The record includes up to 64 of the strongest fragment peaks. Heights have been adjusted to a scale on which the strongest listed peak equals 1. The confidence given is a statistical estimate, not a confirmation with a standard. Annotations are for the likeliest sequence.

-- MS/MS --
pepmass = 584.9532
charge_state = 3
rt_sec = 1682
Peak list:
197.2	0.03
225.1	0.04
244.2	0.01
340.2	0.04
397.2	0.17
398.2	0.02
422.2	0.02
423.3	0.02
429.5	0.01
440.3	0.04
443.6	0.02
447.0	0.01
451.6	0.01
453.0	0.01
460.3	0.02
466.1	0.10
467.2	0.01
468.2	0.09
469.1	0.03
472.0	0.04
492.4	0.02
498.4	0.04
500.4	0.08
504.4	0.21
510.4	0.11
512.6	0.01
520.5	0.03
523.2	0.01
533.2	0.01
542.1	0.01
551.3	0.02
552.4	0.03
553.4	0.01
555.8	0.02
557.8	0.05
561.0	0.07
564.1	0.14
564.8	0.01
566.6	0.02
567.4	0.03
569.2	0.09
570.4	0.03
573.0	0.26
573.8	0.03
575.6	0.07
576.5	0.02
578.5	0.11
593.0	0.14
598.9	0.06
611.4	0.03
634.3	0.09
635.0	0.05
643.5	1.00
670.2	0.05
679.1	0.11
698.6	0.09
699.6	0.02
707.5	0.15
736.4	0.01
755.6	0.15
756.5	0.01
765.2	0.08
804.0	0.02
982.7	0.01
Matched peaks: {"500.4": "y8++", "564.1": "y9++", "593.0": "y10++", "643.5": "y11++", "679.1": "y12++", "707.5": "y13++", "765.2": "y14++", "510.4": "y14+++", "225.1": "b2", "340.2": "b3", "397.2": "b4", "468.2": "b5", "569.2": "b6", "634.3": "y11-H2O++", "698.6": "y13-H2O++", "466.1": "y13-H2O+++", "551.3": "b6-H2O", "197.2": "a2", "398.2": "b4 M+1", "469.1": "b5 M+1", "570.4": "b6 M+1"}
Leading candidate: [Gln->pyro-Glu]-QIDGATGQNAM[Oxidation]NHIKR - 99%
Modified residues: cyclisation to pyroglutamate on the N-terminus and oxidation on M11
Mass error: +0.3 ppm
Explained intensity: 61%
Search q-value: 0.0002
Observed mass: 1751.838 Da
Order not fixed by the main ion series: Q1-I2, N9-R16

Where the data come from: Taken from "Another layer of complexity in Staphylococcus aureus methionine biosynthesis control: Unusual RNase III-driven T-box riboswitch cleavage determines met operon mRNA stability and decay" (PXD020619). Sample organism: Staphylococcus aureus subsp. aureus str. Newman. The sample: strain: Newman; material: cells; medium: chemically defined medium without methionine; treatment: methionine addition after methionine deprivation; dose: 10 mM methionine; time: 60 min after methionine addition; method: Orbitrap Elite, label-free. The digest was prepared with trypsin. Fragment ions were generated by CID. Fragment m/z values are accurate only to about 0.5.